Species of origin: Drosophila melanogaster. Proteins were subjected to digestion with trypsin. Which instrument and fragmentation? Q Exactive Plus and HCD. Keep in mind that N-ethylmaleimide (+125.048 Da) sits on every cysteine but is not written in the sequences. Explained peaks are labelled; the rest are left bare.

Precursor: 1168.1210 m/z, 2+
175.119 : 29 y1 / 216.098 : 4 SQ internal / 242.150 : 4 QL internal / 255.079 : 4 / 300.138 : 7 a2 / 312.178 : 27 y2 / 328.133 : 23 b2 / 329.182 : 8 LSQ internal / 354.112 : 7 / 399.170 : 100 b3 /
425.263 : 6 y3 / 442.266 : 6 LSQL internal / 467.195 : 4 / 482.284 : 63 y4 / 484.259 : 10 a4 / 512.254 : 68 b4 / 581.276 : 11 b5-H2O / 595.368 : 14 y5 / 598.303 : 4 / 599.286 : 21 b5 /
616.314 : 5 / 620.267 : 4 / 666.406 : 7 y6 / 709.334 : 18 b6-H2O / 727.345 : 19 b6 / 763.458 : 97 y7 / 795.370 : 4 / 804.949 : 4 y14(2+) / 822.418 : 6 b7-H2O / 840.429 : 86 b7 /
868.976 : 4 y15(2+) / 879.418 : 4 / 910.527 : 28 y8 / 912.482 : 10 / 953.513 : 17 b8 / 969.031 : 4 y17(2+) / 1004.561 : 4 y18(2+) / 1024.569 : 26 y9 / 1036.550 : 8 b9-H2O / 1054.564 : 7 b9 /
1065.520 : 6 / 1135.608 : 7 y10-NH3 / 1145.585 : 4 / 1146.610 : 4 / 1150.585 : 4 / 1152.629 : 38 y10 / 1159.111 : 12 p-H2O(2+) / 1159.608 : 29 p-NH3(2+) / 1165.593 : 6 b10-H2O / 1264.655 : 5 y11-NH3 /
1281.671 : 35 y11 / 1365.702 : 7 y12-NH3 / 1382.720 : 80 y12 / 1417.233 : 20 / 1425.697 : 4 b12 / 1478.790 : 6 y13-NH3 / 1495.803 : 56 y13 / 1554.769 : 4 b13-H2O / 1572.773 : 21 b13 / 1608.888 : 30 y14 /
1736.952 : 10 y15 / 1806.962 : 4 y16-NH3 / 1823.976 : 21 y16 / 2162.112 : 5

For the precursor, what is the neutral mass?
Neutral mass: 2334.227 Da; formula: (m/z − 1.00728) × 2.

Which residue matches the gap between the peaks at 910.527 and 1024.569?
The gap is 114.042, which matches asparagine (N), residue mass 114.043.

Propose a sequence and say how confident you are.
{"CVALSQLLTEQNFPAIGIHR": 0.90}

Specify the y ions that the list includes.
y1, y2, y3, y4, y5, y6, y7, y8, y9, y10, y11, y12, y13, y14, y15, y16, y17 and y18.

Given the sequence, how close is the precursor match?
The theoretical value, m/z 1168.1150, yields a relative error of +5.1 ppm.

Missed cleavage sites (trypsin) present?
No, none.

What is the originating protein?
ATP-dependent RNA helicase WM6 (Hel25E, Q27268), residues 297 to 316.